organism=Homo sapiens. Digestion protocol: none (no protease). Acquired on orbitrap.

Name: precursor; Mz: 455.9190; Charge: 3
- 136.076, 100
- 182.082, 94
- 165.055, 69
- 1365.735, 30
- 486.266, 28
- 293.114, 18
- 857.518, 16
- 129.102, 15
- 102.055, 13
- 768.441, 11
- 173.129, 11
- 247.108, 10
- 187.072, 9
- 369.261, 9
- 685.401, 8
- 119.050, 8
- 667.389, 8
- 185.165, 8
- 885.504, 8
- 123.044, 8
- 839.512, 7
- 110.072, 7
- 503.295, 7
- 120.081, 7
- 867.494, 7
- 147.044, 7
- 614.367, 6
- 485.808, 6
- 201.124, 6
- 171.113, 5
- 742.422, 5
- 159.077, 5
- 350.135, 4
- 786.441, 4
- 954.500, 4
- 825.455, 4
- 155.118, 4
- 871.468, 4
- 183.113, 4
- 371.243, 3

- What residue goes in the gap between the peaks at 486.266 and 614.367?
  Difference 128.101, in line with lysine (K) (residue mass 128.095).

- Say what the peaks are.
  - 182.08: y1 +Y
- 371.24: b3 +RTL
- 486.27: b4 +D
- 614.37: b5 +K
- 685.40: b6 +A
- 786.44: b7 +T
- 885.50: b8 +V
- 293.11: y2-H2O
- 350.14: y3-H2O
- 667.39: b6-H2O
- 768.44: b7-H2O
- 867.49: b8-H2O
- 857.52: a8
- 1365.74: p
- 159.08: internal GE-CO
- 171.11: internal LG
- 173.13: internal TV-CO
- 183.11: internal TV-H2O
- 187.07: internal GE
- 201.12: internal TV
- 102.06: imm(E)
- 136.08: imm(Y)

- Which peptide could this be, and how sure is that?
  RTLDKATVLGEY
How sure: 0.99
Other contenders: none found

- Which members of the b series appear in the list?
  b3, b4, b5, b6, b7 and b8.